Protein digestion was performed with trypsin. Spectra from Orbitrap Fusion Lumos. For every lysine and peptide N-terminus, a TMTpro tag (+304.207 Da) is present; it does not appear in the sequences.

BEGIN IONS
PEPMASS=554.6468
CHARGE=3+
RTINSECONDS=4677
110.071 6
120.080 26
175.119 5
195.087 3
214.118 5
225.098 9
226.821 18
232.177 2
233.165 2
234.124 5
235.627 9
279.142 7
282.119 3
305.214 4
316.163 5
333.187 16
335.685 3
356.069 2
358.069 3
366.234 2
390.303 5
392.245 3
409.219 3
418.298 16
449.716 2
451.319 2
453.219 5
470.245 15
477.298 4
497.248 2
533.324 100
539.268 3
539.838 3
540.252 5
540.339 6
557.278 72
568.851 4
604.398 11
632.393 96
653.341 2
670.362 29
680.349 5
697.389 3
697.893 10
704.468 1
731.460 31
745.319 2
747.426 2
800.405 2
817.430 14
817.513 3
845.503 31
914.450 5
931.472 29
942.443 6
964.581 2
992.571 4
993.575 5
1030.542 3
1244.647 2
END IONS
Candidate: LDVVNFISHGTR
Conf.: 99%
Other contenders: none close
Mods: only the fixed ones | Elemental formula: C68[13C]7H121N19[15N]2O21 | Mass error: -2.1 ppm | Backbone bonds with an ion: 10 of 11 | Neutral mass: 1660.919 Da | Order not fixed by the main ion series: G10-T11
Explained peaks:
175.119,y1+
333.187,y3+
470.245,y4+
235.627,y4++
557.278,y5+
279.142,y5++
670.362,y6+
335.685,y6++
817.430,y7+
409.219,y7++
931.472,y8+
1030.542,y9+
1244.647,y11+
418.298,b1+
533.324,b2+
632.393,b3+
731.460,b4+
845.503,b5+
992.571,b6+
316.163,y3-NH3+
453.219,y4-NH3+
539.268,y5-H2O+
540.252,y5-NH3+
653.341,y6-NH3+
800.405,y7-NH3+
914.450,y8-NH3+
390.303,a1+
604.398,a3+
817.513,a5+
964.581,a6+
195.087,HG internal
214.118,VN internal
225.098,SH internal
282.119,SHG internal
110.071,imm. H
120.080,imm. F
305.214,intact tag